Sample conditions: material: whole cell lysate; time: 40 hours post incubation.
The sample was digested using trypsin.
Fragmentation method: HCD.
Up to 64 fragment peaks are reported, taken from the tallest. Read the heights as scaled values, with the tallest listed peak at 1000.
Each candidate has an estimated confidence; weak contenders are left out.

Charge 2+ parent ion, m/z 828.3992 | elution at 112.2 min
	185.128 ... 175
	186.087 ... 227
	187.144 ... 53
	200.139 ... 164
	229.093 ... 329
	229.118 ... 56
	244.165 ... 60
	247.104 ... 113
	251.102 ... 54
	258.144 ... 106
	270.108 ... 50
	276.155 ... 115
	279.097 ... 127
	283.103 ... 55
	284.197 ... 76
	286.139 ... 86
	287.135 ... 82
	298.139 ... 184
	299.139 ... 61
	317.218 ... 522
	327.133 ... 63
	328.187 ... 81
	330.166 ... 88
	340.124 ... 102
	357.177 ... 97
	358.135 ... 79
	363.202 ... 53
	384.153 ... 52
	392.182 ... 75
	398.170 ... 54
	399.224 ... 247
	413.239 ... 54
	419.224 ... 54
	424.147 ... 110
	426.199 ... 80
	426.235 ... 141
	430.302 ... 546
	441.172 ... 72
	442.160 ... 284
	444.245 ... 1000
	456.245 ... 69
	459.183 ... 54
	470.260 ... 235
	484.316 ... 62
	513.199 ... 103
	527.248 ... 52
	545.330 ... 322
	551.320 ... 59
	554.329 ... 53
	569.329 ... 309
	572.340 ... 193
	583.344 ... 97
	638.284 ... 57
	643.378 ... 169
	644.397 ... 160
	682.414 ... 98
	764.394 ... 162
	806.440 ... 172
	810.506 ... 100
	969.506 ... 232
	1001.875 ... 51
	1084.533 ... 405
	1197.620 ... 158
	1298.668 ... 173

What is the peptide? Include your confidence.
GDGQTIDYYAKPAEK, 99%

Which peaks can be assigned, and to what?
y2 = 276.155, y4 = 444.245, y5 = 572.340, y6 = 643.378, y7 = 806.440, y8 = 969.506, y9 = 1084.533, y10 = 1197.620, y11 = 1298.668, b4 = 358.135, b5 = 459.183, y2-18 = 258.144, y3-17 = 330.166, y4-18 = 426.235, y5-18 = 554.329, b4-18 = 340.124, b5-18 = 441.172, b5-17 = 442.160, int. GQT = 287.135, int. PAE = 298.139, int. YAK = 363.202, int. IDY = 392.182, int. YYA = 398.170, int. DYYA = 513.199

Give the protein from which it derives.
Large ribosomal subunit protein uL23 (rplW, Q8KAH4), residues 86 to 100.

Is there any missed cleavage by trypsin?
Count: 0.